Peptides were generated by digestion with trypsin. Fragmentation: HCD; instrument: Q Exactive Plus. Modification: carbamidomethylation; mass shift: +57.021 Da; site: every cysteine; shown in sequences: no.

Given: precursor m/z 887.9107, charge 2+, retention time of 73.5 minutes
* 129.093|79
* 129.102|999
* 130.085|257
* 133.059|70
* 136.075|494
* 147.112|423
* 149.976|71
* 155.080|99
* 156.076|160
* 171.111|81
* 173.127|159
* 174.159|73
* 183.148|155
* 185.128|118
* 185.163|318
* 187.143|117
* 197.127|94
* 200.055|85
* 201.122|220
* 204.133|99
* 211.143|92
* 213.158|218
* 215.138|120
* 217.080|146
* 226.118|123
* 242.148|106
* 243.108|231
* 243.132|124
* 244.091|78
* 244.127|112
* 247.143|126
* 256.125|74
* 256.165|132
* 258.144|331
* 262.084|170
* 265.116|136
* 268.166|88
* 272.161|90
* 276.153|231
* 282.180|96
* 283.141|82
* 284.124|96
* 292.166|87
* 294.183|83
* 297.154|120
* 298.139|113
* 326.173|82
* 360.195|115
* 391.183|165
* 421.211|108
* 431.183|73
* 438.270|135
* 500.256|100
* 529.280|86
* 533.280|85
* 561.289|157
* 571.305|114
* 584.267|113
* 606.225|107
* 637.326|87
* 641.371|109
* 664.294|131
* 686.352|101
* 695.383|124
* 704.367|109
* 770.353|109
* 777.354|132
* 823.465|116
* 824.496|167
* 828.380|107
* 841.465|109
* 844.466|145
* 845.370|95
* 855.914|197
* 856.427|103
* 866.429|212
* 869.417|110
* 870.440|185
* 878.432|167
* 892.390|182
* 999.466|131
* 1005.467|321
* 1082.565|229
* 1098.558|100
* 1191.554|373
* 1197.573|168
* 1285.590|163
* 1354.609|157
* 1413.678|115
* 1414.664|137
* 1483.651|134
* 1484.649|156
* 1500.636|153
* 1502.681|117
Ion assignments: y1+ +K = 147.11, y2+ +E = 276.15, y3+ +D = 391.18, y5+ +AV = 561.29, y7+ +SE = 777.35, y8+ +N[+0.9840] = 892.39, y9+ +L = 1005.47, y10+ +W = 1191.55, y11+ +Y = 1354.61, y12+ +E = 1483.65, b2+ +KY = 292.17, b3+ +E = 421.21, b4+ +Y = 584.27, b5+ +W = 770.35, b10+ = 1285.59, y1-H2O+ = 129.10, y1-NH3+ = 130.09, y2-H2O+ = 258.14, Imm-Y = 136.08, y12+ M+1 = 1484.65
Ranked matches:
* KYEYWLN[+0.9840]SEAVDEK (prob. 98%)
Modifications: deamidation on N7 | Error: -1.6 ppm | Intensity explained: 36% | Bond coverage: 11 of 13 | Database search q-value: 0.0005 | Order not shown by the fragments: K1-Y2, S8-E9